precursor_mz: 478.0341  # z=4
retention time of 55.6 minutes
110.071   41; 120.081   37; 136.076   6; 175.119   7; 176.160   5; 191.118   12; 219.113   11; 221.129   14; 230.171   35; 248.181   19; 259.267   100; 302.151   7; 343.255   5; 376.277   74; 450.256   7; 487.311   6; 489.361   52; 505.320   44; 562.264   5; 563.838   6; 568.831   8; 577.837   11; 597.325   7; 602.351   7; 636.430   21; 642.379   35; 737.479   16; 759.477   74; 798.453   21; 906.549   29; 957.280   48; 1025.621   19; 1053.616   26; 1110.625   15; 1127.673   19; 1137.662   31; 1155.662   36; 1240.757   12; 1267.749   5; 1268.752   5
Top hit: [TMT6plex]-GK[TMT6plex]DFFTLHEK[TMT6plex]
P(correct): 99%
Modified residues: a TMT 6/10/11-plex tag on the N-terminus, a TMT 6/10/11-plex tag on K2 and a TMT 6/10/11-plex tag on K10; Chemical formula: C81[13C]12H144N17[15N]3O22; Mass error: -0.2 ppm; Bond coverage: 7 of 9; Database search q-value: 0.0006; Neutral mass: 1908.107 Da; Residues the ladder does not order: G1-D3
Assigned peaks:
m/z 110.071: imm. H
m/z 120.081: imm. F
m/z 230.171: whole tag
m/z 376.277: y_1+
m/z 487.311: y_2-H2O+
m/z 505.320: y_2+
m/z 568.831: b_6-H2O++
m/z 577.837: b_6++
m/z 642.379: y_3+
m/z 759.477: b_3+
m/z 906.549: b_4+
m/z 1025.621: a_5+
m/z 1053.616: b_5+
m/z 1267.749: b_7+
m/z 1268.752: b_7+ M+1

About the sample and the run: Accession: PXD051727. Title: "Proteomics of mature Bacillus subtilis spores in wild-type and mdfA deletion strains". This one is from Bacillus subtilis PY79. Sample conditions: strain: PY79; material: mature spores; extract: high pH reversed-phase peptide fraction; fraction: 6. Digest: trypsin. Recorded on Orbitrap Fusion.